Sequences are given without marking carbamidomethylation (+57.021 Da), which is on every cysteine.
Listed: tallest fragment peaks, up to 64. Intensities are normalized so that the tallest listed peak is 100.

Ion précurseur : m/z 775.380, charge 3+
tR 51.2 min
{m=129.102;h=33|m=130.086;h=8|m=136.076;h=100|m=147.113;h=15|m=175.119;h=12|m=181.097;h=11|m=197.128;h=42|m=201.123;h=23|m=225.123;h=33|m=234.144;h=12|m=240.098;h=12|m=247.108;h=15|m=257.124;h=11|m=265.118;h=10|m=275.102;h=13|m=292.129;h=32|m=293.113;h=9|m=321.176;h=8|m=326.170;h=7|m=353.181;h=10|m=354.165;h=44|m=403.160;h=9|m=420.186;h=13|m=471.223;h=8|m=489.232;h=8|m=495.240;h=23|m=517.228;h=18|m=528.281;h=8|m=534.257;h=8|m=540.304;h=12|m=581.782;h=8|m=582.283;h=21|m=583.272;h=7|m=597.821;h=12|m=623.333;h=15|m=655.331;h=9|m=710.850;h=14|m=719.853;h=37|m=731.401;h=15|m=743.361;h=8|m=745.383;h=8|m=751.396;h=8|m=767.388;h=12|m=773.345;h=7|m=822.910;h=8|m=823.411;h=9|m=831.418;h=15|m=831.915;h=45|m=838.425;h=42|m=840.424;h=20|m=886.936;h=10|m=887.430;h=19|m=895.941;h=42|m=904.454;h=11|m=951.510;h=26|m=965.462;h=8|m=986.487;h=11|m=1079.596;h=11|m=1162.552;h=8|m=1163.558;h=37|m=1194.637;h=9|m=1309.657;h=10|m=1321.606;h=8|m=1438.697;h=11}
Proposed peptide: [-17.0265]-QLEYQQLEDDKLSQKSSSSK
Match confidence: high, 99%
Modified residues: cyclisation to pyroglutamate on the N-terminus; Elemental formula: C98H158N26O39; Calculated mass: 2323.1179 Da; Matched intensity: 76%; Backbone bonds with an ion: 17 of 19; Protein: Band 4.1-like protein 3 (EPB41L3, Q9Y2J2); Observed mass: 2323.118 Da
Ion assignments:
y1-H2O: 129.102
y1-NH3: 130.086
Imm-Y: 136.076
y1: 147.113
a2: 197.128
internal-LS: 201.123
b2: 225.123
y2: 234.144
internal-QQ: 257.124
internal-EY-CO: 265.118
internal-EY-H2O: 275.102
internal-YQ: 292.129
internal-EY: 293.113
y3: 321.176
a3: 326.170
b3: 354.165
internal-YQQ: 420.186
a4: 489.232
y5: 495.240
b4: 517.228
internal-LEYQ: 534.257
y10²⁺: 540.304
y11²⁺: 597.821
y6: 623.333
y12²⁺: 655.331
y13-H2O²⁺: 710.850
y13²⁺: 719.853
y7: 751.396
y14-H2O²⁺: 767.388
b6: 773.345
y15-H2O²⁺: 831.418
y15-NH3²⁺: 831.915
y8: 838.425
y15²⁺: 840.424
y16-NH3²⁺: 895.941
y16²⁺: 904.454
y9: 951.510
y10: 1079.596
y11: 1194.637
y12: 1309.657
y13: 1438.697

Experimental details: The sample originates from Homo sapiens. Enzymatic digestion was performed using trypsin. MS2 fragmentation method: HCD.